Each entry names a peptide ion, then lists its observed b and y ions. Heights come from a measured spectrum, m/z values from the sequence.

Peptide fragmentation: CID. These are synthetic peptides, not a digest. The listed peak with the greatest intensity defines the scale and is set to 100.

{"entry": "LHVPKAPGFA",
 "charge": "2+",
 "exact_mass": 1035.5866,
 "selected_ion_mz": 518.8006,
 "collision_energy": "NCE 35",
 "x": [237.12, 251.15, 288.19, 344.19, 350.22, 372.23, 391.20, 400.74, 447.27, 462.23, 474.28, 575.37, 590.33, 646.40, 687.38, 786.45, 800.48, 947.55],
 "relInt": [2, 57, 2, 2, 82, 1, 14, 3, 4, 19, 45, 1, 3, 5, 100, 51, 2, 1],
 "annotation": ["y(2)", "b(2)", "b(5) 2+", "y(7) 2+", "b(3)", "b(7) 2+", "y(4)", "b(8) 2+", "b(4)", "y(5)", "b(9) 2+", "b(5)", "y(6)", "b(6)", "y(7)", "y(8)", "b(8)", "b(9)"]}

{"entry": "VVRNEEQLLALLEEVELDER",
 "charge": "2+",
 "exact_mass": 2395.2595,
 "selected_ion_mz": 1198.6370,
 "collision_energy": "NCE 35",
 "x": [355.25, 419.19, 469.29, 532.27, 576.82, 598.33, 622.82, 661.32, 727.37, 754.43, 760.38, 771.42, 818.95, 835.45, 855.43, 868.48, 889.43, 899.98, 933.00, 964.50, 968.52, 989.55, 1018.47, 1021.52, 1047.06, 1081.60, 1099.57, 1111.58, 1131.55, 1149.10, 1152.64, 1244.64, 1265.72, 1315.67, 1378.81, 1428.76, 1507.85, 1541.84, 1636.89, 1669.90, 1735.96, 1798.94, 1865.00, 1927.99, 1978.09],
 "relInt": [8, 12, 12, 38, 8, 35, 8, 12, 77, 8, 69, 8, 4, 8, 31, 8, 77, 12, 8, 12, 46, 12, 42, 8, 19, 58, 27, 15, 88, 27, 73, 50, 77, 81, 58, 46, 85, 27, 100, 81, 31, 54, 73, 12, 19],
 "annotation": ["b(3)", "y(3)", "b(4)", "y(4)", "b(10) 2+", "b(5)", "y(10) 2+", "y(5)", "b(6)", "b(13) 2+", "y(6)", "y(13) 2+", "b(14) 2+", "y(14) 2+", "b(7)", "b(15) 2+", "y(7)", "y(15) 2+", "b(16) 2+", "y(16) 2+", "b(8)", "b(17) 2+", "y(8)", "y(17) 2+", "b(18) 2+", "b(9)", "y(18) 2+", "b(19) 2+", "y(9)", "y(19) 2+", "b(10)", "y(10)", "b(11)", "y(11)", "b(12)", "y(12)", "b(13)", "y(13)", "b(14)", "y(14)", "b(15)", "y(15)", "b(16)", "y(16)", "b(17)"]}

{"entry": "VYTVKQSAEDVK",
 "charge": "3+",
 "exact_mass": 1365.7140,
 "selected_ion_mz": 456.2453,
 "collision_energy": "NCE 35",
 "x": [246.18, 263.14, 364.19, 490.25, 502.27, 552.80, 561.29, 591.35, 634.33, 648.32],
 "relInt": [12, 6, 2, 2, 2, 100, 7, 2, 5, 2],
 "annotation": ["y(2)", "b(2)", "b(3)", "y(4)", "y(9) 2+", "y(10) 2+", "y(5)", "b(5)", "y(11) 2+", "y(6)"]}

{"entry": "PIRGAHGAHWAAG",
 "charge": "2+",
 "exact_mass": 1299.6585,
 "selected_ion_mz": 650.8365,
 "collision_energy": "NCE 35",
 "x": [367.25, 404.19, 424.27, 449.24, 495.30, 541.25, 542.28, 545.77, 577.80, 602.31, 612.29, 613.32, 632.36, 669.31, 689.38, 760.42, 806.37, 897.48, 934.43],
 "relInt": [2, 2, 1, 14, 4, 6, 42, 4, 100, 2, 3, 82, 18, 4, 3, 12, 3, 17, 2],
 "annotation": ["b(3)", "y(4)", "b(4)", "b(9) 2+", "b(5)", "y(5)", "b(10) 2+", "y(11) 2+", "b(11) 2+", "y(12) 2+", "y(6)", "b(12) 2+", "b(6)", "y(7)", "b(7)", "b(8)", "y(8)", "b(9)", "y(10)"]}

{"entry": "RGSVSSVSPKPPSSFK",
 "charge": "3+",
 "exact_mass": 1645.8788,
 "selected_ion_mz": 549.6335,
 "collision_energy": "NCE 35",
 "x": [200.62, 234.63, 244.13, 287.65, 294.18, 301.16, 331.68, 337.19, 381.21, 395.73, 400.23, 429.23, 444.25, 468.25, 487.26, 493.27, 537.30, 541.80, 565.30, 574.29, 580.82, 590.33, 624.34, 633.84, 662.35, 673.36, 673.87, 677.36, 717.39, 745.90, 750.89, 760.39, 790.45, 857.45, 887.50, 974.53, 985.54],
 "relInt": [1, 1, 4, 2, 4, 2, 12, 3, 18, 6, 6, 5, 25, 5, 30, 7, 35, 40, 10, 26, 3, 3, 6, 3, 100, 48, 29, 19, 8, 7, 41, 93, 13, 2, 43, 11, 10],
 "annotation": ["b(4) 2+", "y(4) 2+", "b(5) 2+", "b(6) 2+", "y(2)", "b(3)", "y(6) 2+", "b(7) 2+", "y(3)", "y(7) 2+", "b(4)", "b(9) 2+", "y(8) 2+", "y(4)", "b(5)", "b(10) 2+", "y(10) 2+", "b(11) 2+", "y(5)", "b(6)", "y(11) 2+", "b(12) 2+", "y(12) 2+", "b(13) 2+", "y(6)", "b(7)", "y(13) 2+", "b(14) 2+", "y(14) 2+", "y(15) 2+", "b(15) 2+", "b(8)", "y(7)", "b(9)", "y(8)", "y(9)", "b(10)"]}

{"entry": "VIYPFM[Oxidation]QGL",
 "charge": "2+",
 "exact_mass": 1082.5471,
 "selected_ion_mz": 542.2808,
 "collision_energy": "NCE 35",
 "x": [189.12, 213.16, 317.18, 376.22, 464.22, 473.28, 611.29, 620.34, 708.34, 767.38, 871.40, 895.44, 952.46],
 "relInt": [4, 18, 9, 63, 32, 5, 13, 12, 100, 15, 9, 7, 16],
 "annotation": ["y(2)", "b(2)", "y(3)", "b(3)", "y(4)", "b(4)", "y(5)", "b(5)", "y(6)", "b(6)", "y(7)", "b(7)", "b(8)"]}